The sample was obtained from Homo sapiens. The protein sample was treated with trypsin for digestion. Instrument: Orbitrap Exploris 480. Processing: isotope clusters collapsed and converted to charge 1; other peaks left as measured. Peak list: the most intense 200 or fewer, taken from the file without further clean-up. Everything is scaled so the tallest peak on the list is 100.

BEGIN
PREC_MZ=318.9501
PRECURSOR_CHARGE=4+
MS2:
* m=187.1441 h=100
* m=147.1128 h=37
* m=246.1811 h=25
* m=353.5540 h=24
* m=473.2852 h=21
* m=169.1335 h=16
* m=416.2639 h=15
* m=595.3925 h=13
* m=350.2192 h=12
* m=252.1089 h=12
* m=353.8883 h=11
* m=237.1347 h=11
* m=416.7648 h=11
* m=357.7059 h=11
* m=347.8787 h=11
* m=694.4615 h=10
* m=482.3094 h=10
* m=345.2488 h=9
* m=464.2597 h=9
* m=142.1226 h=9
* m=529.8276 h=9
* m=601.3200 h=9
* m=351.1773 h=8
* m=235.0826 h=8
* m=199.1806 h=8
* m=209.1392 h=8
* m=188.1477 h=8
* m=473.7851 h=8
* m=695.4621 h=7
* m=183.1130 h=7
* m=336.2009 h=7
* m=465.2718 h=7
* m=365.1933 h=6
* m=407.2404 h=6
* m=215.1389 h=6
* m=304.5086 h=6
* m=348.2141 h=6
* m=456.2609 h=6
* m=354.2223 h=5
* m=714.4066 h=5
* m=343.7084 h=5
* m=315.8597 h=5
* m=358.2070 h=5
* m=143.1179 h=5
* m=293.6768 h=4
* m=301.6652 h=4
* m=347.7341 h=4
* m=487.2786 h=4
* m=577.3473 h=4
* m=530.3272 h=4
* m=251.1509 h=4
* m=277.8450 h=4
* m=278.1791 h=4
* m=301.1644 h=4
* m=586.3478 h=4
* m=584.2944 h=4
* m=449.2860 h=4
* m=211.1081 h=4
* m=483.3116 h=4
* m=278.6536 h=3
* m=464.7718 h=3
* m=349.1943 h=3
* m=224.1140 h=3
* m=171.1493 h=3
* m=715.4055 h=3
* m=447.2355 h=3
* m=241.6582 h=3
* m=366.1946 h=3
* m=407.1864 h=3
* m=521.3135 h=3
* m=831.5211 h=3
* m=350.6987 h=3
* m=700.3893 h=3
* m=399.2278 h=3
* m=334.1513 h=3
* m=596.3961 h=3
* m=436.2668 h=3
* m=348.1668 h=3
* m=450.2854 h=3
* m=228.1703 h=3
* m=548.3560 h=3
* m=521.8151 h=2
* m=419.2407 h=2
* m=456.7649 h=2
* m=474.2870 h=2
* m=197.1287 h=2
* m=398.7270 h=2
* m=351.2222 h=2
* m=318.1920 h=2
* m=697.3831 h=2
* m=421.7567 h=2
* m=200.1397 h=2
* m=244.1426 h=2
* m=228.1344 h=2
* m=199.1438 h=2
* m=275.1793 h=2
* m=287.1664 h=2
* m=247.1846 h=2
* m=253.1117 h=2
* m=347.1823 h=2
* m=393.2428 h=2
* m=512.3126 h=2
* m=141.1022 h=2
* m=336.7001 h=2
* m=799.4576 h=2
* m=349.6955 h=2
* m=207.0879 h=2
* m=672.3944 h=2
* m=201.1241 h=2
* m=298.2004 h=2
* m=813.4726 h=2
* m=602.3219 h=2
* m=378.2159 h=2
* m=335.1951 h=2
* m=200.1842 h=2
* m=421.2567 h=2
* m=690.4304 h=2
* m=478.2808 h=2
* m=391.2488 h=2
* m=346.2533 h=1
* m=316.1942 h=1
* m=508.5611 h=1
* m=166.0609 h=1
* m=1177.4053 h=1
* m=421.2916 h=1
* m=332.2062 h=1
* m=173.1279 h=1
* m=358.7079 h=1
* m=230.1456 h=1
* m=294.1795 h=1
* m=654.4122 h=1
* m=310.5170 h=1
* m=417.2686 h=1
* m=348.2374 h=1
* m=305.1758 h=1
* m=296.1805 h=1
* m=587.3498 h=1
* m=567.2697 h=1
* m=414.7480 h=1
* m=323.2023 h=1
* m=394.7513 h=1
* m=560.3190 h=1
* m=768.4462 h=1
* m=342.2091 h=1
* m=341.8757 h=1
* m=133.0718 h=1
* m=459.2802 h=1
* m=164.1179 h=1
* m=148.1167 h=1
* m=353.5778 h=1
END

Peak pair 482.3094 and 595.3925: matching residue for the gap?
The gap amounts to 113.0831; the matching residue is leucine or isoleucine (L/I) at residue mass 113.0841.

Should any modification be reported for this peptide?
No, none to report.

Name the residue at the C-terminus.
That is lysine (K).

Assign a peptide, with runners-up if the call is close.
TILNHVLHVVK [near certain]

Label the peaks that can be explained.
[(147.1128, "y1"), (148.1167, "y1 M+1"), (171.1493, "int VV-CO"), (173.1279, "y3²⁺"), (187.1441, "a2"), (188.1477, "a2 M+1"), (197.1287, "b2-H2O"), (199.1438, "int VV"), (200.1397, "int LN-CO"), (209.1392, "int HV-CO"), (215.1389, "b2"), (224.1140, "int NH-CO"), (228.1344, "int LN"), (228.1703, "y2-H2O"), (237.1347, "int HV"), (241.6582, "y4²⁺"), (246.1811, "y2"), (247.1846, "y2 M+1"), (251.1509, "int LH"), (252.1089, "int NH"), (253.1117, "int NH M+1"), (277.8450, "y7³⁺"), (278.1791, "y7³⁺ M+1"), (298.2004, "y5²⁺"), (315.8597, "y8³⁺"), (316.1942, "y8³⁺ M+1"), (336.2009, "int HVV"), (345.2488, "y3"), (346.2533, "y3 M+1"), (347.7341, "y6²⁺"), (350.2192, "int HVL"), (351.1773, "int NHV"), (351.2222, "int HVL M+1"), (353.5540, "y9³⁺"), (353.8883, "y9³⁺ M+1"), (354.2223, "y9³⁺ M+2"), (365.1933, "int LNH"), (366.1946, "int LNH M+1"), (391.2488, "y10³⁺"), (416.2639, "y7²⁺"), (416.7648, "y7²⁺ M+1"), (417.2686, "y7²⁺ M+2"), (449.2860, "int VLHV"), (456.2609, "b8-NH3²⁺"), (456.7649, "b8-NH3²⁺ M+1"), (464.2597, "int LNHV"), (464.7718, "b8²⁺"), (473.2852, "y8²⁺"), (473.7851, "y8²⁺ M+1"), (474.2870, "y8²⁺ M+2"), (478.2808, "int ILNH"), (482.3094, "y4"), (483.3116, "y4 M+1"), (487.2786, "int HVLH"), (521.3135, "y9-NH3²⁺"), (521.8151, "y9-NH3²⁺ M+1"), (529.8276, "y9²⁺"), (530.3272, "y9²⁺ M+1"), (595.3925, "y5"), (596.3961, "y5 M+1"), (694.4615, "y6"), (695.4621, "y6 M+1"), (831.5211, "y7")]